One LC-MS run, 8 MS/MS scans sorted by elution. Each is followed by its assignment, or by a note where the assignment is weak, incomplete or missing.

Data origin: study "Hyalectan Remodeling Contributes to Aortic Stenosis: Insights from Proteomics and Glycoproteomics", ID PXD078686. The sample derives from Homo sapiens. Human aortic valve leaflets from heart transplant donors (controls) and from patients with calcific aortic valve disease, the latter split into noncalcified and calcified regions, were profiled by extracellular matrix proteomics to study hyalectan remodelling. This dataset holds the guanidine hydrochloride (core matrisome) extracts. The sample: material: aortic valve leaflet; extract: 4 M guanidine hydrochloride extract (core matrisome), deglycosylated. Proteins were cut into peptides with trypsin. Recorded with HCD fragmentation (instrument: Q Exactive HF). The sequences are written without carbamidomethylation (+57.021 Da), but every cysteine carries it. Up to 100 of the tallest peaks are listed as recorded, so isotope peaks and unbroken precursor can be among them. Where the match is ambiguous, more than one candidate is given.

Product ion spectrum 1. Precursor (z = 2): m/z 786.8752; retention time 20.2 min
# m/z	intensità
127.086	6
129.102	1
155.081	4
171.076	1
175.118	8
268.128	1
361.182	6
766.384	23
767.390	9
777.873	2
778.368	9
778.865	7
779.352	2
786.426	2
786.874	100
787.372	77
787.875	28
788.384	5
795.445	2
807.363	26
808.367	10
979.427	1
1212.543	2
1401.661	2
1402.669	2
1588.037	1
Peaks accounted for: 175.118 = y1; 361.182 = y3; 807.363 = y7; 155.081 = b2; 268.128 = b3; 766.384 = b8; 127.086 = a2; 777.873 = precursor-H2O^2; 786.874 = precursor^2; 171.076 = P[Oxidation]G internal; 767.390 = b8 13C; 787.372 = precursor^2 13C; 787.875 = precursor^2 13C2; 788.384 = precursor^2 13C3; 808.367 = y7 13C
Proposed peptide: GPP[Oxidation]GLRGDP[Oxidation]GFEGER [outside chance]

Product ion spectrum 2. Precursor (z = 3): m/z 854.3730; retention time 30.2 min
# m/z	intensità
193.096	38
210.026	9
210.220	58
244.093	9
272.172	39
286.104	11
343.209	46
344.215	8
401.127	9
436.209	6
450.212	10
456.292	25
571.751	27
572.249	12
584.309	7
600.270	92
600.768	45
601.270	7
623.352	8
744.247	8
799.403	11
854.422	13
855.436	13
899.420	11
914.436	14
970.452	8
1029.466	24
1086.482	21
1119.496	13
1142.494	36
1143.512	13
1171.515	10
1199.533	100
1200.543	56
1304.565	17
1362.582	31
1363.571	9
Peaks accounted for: 272.172 = y2; 343.209 = y3; 456.292 = y4; 799.403 = y7; 914.436 = y8; 1029.466 = y9; 1086.482 = y10; 1199.533 = y11; 600.270 = y11^2; 1119.496 = b11; 1362.582 = b14; 193.096 = a2; 244.093 = AGD internal; 286.104 = GDP[Oxidation] internal; 584.309 = P[Oxidation]GLKGD internal; 344.215 = y3 13C; 600.768 = y11^2 13C; 601.270 = y11^2 13C2; 1200.543 = y11 13C
Proposed peptide: GYP[Oxidation]GLKGDEGEAGDP[Oxidation]GDDNNDIAPR [outside chance]

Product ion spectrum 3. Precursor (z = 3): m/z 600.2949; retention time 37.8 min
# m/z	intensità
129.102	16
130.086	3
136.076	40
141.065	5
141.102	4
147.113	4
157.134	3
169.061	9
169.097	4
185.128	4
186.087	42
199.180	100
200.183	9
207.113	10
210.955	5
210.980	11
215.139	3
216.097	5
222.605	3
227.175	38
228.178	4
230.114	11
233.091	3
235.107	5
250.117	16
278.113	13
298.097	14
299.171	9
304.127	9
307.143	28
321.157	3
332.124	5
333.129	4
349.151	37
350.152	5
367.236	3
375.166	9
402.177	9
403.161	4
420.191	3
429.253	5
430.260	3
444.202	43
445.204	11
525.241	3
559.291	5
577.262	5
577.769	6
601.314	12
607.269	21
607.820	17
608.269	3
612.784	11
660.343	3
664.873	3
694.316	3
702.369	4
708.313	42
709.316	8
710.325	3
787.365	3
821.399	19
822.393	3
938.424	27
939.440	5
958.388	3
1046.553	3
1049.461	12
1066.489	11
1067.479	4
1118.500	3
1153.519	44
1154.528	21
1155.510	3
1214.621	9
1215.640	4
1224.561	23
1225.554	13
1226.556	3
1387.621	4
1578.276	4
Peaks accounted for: 147.113 = y1; 307.143 = y2; 444.202 = y3; 222.605 = y3^2; 607.269 = y4; 708.313 = y5; 821.399 = y6; 227.175 = b2; 129.102 = y1-H2O; 130.086 = y1-NH3; 199.180 = a2; 157.134 = LA-CO internal; 185.128 = LA internal; 207.113 = YA-CO internal; 215.139 = IT internal; 216.097 = SQ internal; 235.107 = YA internal; 298.097 = HC internal; 402.177 = TYH internal; 136.076 = imm(Y); 200.183 = a2 13C; 228.178 = b2 13C; 445.204 = y3 13C; 608.269 = y4 13C; 709.316 = y5 13C; 710.325 = y5 13C2
Proposed peptide: LLAN[Deamidated]YASQNITYHCK via the M+2 peak [uncertain]; or LLANYASQN[Deamidated]ITYHCK via the M+2 peak [outside chance]; or LLANYASQ[Deamidated]NITYHCK via the M+2 peak [outside chance]

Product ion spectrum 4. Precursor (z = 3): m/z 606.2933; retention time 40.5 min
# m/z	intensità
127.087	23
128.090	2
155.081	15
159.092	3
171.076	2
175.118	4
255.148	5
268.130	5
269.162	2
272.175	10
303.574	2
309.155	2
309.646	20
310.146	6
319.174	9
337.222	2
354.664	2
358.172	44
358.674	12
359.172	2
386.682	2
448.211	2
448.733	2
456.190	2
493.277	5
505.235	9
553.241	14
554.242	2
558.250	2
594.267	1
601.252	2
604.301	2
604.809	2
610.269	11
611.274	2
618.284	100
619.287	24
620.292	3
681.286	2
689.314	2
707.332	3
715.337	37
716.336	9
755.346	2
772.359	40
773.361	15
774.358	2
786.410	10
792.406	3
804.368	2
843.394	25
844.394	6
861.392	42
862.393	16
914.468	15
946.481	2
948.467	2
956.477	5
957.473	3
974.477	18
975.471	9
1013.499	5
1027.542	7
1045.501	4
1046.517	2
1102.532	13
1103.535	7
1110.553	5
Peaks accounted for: 175.118 = y1; 319.174 = y3; 448.211 = y4; 505.235 = y5; 618.284 = y6; 309.646 = y6^2; 715.337 = y7; 358.172 = y7^2; 772.359 = y8; 386.682 = y8^2; 843.394 = y9; 956.477 = y10; 1013.499 = y11; 1110.553 = y12; 604.301 = y13^2; 155.081 = b2; 268.130 = b3; 553.241 = b6; 610.269 = b7; 804.368 = b9; 861.392 = b10; 974.477 = b11; 1045.501 = b12; 1102.532 = b13; 601.252 = y6-NH3; 689.314 = b8-H2O; 127.087 = a2; 946.481 = a11; 171.076 = P[Oxidation]G internal; 309.155 = GPPG internal; 456.190 = P[Oxidation]GPMG internal; 493.277 = PPGLAG internal; 128.090 = a2 13C; 310.146 = y6^2 13C; 358.674 = y7^2 13C; 359.172 = y7^2 13C2; 554.242 = b6 13C; 611.274 = b7 13C; 619.287 = y6 13C; 620.292 = y6 13C2; 716.336 = y7 13C; 773.361 = y8 13C; 774.358 = y8 13C2; 844.394 = y9 13C; 862.393 = b10 13C; 957.473 = y10 13C; 975.471 = b11 13C; 1103.535 = b13 13C
Proposed peptide: GPP[Oxidation]GPMGPPGLAGPP[Oxidation]GESGR [uncertain]; or GPPGPM[Oxidation]GPPGLAGPP[Oxidation]GESGR [outside chance]; or GPPGP[Oxidation]MGPPGLAGPP[Oxidation]GESGR [outside chance]

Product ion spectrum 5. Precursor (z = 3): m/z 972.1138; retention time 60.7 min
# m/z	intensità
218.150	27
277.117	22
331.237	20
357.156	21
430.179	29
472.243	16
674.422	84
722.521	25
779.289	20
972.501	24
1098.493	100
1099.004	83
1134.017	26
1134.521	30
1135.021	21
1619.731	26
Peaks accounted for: 218.150 = y2; 331.237 = y3; 674.422 = y6; 1619.731 = y15
Proposed peptide: GQFESVAPSQN[Deamidated]FSDSSESDTHPFVIAK via the M+2 peak [outside chance]; or GQ[Deamidated]FESVAPSQNFSDSSESDTHPFVIAK via the M+2 peak [outside chance]; or GQFESVAPSQ[Deamidated]NFSDSSESDTHPFVIAK via the M+2 peak [outside chance]; or GQFESVAPSQNFSDSSESDTHPFVIAK via the M+3 peak [outside chance]

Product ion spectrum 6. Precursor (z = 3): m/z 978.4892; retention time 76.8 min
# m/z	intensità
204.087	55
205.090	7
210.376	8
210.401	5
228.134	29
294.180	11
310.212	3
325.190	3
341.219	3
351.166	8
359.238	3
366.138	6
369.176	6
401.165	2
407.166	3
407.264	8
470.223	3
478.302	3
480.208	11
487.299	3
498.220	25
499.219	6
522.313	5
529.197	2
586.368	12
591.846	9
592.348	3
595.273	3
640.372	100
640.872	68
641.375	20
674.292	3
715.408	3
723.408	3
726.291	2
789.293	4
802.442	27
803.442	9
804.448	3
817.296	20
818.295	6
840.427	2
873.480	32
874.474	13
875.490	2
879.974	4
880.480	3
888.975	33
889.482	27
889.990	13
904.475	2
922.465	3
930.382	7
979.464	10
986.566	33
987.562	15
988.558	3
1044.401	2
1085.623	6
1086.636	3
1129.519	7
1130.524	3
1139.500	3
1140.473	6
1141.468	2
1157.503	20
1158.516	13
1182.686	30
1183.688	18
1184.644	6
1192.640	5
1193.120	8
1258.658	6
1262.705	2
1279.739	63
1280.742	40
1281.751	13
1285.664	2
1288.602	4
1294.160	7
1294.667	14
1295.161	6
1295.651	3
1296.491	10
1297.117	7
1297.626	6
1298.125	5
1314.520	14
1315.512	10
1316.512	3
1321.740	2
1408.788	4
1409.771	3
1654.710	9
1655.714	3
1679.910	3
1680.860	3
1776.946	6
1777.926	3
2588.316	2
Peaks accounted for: 359.238 = y3; 487.299 = y4; 586.368 = y5; 715.408 = y6; 802.442 = y7; 873.480 = y8; 986.566 = y9; 1085.623 = y10; 1182.686 = y11; 591.846 = y11^2; 1279.739 = y12; 640.372 = y12^2; 1408.788 = y13; 1679.910 = y16; 1776.946 = y17; 888.975 = y17^2; 1297.117 = y25^2; 228.134 = b2; 341.219 = b3; 723.408 = b7; 1157.503 = b11; 1654.710 = b16; 1262.705 = y12-NH3; 879.974 = y17-H2O^2; 1288.602 = y25-NH3^2; 1139.500 = b11-H2O; 1140.473 = b11-NH3; 1129.519 = a11; 294.180 = PPV internal; 310.212 = PVL internal; 369.176 = PP[Oxidation]GT internal; 401.165 = P[Oxidation]GTE internal; 407.264 = PPVL internal; 478.302 = PPVLA internal; 498.220 = PP[Oxidation]GTE internal; 595.273 = PP[Oxidation]GTEP internal; 499.219 = PP[Oxidation]GTE internal 13C; 592.348 = y11^2 13C; 640.872 = y12^2 13C; 641.375 = y12^2 13C2; 803.442 = y7 13C; 804.448 = y7 13C2; 880.480 = y17-H2O^2 13C; 889.482 = y17^2 13C; 889.990 = y17^2 13C2; 987.562 = y9 13C; 988.558 = y9 13C2; 1130.524 = a11 13C; 1141.468 = b11-NH3 13C; 1183.688 = y11 13C; 1280.742 = y12 13C; 1281.751 = y12 13C2; 1297.626 = y25^2 13C; 1298.125 = y25^2 13C2; 1655.714 = b16 13C
Proposed peptide: INLPPSTGCGCPP[Oxidation]GTEPPVLASEVQALR [favoured]

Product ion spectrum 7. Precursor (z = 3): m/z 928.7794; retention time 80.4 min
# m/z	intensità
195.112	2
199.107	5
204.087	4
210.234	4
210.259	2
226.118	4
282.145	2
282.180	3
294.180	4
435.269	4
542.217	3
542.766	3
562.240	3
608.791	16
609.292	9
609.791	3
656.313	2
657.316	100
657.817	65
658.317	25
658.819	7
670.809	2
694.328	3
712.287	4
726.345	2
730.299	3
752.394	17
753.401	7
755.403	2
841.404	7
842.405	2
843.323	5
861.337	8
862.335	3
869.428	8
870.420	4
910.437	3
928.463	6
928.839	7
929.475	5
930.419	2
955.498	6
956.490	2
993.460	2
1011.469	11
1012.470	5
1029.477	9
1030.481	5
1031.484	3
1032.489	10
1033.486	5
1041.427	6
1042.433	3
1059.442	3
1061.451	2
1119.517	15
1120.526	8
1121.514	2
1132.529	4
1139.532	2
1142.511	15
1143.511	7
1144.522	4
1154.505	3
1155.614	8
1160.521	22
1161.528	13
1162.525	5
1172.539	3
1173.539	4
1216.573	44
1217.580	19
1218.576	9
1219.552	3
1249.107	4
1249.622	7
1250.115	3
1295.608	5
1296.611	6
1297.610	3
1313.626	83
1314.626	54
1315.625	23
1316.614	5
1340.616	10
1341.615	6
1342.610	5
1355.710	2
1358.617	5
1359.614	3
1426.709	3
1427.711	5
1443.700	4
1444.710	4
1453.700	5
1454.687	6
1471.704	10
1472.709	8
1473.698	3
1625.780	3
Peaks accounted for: 435.269 = y3; 752.394 = y6; 656.313 = y11^2; 694.328 = b6; 841.404 = b7; 1029.477 = b9; 1160.521 = b10; 1358.617 = b12; 1471.704 = b13; 282.180 = b3-H2O; 910.437 = b8-H2O; 1011.469 = b9-H2O; 1142.511 = b10-H2O; 1340.616 = b12-H2O; 670.809 = b12-H2O^2; 1453.700 = b13-H2O; 1295.608 = b23-H2O^2; 1132.529 = a10; 1443.700 = a13; 282.145 = PPS internal; 542.217 = PCHF internal; 730.299 = PCHFST internal; 753.401 = y6 13C; 842.405 = b7 13C; 1012.470 = b9-H2O 13C; 1030.481 = b9 13C; 1031.484 = b9 13C2; 1143.511 = b10-H2O 13C; 1144.522 = b10-H2O 13C2; 1161.528 = b10 13C; 1162.525 = b10 13C2; 1341.615 = b12-H2O 13C; 1342.610 = b12-H2O 13C2; 1359.614 = b12 13C; 1444.710 = a13 13C; 1472.709 = b13 13C
Proposed peptide: VSLPCHFSTMPTLPPSYN[Deamidated]TSEFLR via the M+2 peak [probable]

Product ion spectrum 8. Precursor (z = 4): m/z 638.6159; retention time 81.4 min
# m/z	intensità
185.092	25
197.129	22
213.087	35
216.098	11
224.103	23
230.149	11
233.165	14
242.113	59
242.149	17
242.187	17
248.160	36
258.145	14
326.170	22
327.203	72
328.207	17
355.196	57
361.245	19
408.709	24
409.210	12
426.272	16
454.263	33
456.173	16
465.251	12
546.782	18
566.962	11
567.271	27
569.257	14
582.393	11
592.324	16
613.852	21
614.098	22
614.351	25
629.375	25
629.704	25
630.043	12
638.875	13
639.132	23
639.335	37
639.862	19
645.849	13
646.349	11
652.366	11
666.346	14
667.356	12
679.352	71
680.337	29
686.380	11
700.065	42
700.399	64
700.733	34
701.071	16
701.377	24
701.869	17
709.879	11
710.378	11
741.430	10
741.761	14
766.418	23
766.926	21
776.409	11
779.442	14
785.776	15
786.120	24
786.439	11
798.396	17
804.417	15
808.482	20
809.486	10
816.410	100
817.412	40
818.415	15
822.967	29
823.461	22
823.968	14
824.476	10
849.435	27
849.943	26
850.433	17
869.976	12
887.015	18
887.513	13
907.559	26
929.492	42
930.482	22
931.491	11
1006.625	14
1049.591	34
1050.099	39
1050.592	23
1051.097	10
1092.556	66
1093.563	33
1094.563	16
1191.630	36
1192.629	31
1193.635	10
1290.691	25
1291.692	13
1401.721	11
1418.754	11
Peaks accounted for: 248.160 = y2; 361.245 = y3; 197.129 = b2; 454.263 = b5; 666.346 = b7; 230.149 = y2-H2O; 426.272 = a5
Proposed peptide: VPSGLPDLKLLQVVYLHSNN[Deamidated]ITK via the M+2 peak [uncertain]; or VPSGLPDLKLLQVVYLHSN[Deamidated]NITK via the M+2 peak [outside chance]